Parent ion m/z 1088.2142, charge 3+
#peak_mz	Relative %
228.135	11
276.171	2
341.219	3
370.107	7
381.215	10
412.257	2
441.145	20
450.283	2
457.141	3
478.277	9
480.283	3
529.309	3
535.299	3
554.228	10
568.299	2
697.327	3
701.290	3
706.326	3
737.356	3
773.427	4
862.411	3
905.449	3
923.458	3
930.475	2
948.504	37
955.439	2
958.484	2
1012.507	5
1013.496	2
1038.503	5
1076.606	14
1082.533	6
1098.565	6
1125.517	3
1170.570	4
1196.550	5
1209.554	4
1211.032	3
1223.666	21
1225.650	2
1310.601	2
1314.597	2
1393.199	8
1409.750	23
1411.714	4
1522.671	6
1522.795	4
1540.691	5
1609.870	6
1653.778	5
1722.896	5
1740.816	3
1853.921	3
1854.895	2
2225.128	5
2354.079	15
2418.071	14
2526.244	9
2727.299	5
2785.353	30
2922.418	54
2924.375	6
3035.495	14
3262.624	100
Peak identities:
- p, 3262.624
- y26, 2922.418
- y8, 948.504
- y25, 2785.353
- y11, 1409.750
- y10, 1223.666
- y27, 3035.495
- y9, 1076.606
- b2, 228.135
- y3, 381.215
- b4, 478.277
- y22, 2526.244
- y25++, 1393.199
- p-NH3+++, 1082.533
- b15-H2O, 1522.671
- y13, 1609.870
- b15, 1540.691
- y19, 2225.128
- y27+++, 1012.507
- b16, 1653.778
- b12, 1196.550
- b7, 737.356
- b9, 923.458
- b3, 341.219
- y4, 480.283
- b14-H2O++, 697.327
- b17, 1740.816
- b5, 535.299
- b11, 1125.517
- b9-H2O, 905.449
- b14++, 706.326
- y2-H2O, 276.171
- a4, 450.283
- PEELV internal, 568.299
- b13, 1310.601
Peptide candidates:
1. NIIHGSDSVDSANTEISLWFKPEELVSFK 0.99
PTMs: none
Formula: C147H224N36O48
Calculated monoisotopic mass: 3261.6194 Da
Matched intensity: 74%
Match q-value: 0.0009
Protein: Nucleoside diphosphate kinase (nme2b.1, A0AB13A7B3)
Protein positions: 127-155
Taxon: Danio rerio
Observed mass: 3261.621 Da

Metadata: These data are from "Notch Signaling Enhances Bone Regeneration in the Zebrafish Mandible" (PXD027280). The sample analysed here came from Danio rerio. The sample: material: regenerating mandible tissue. Digestion enzyme: trypsin. Recorded on Q Exactive HF. Processing: isotope clusters collapsed and converted to charge 1; other peaks left as measured.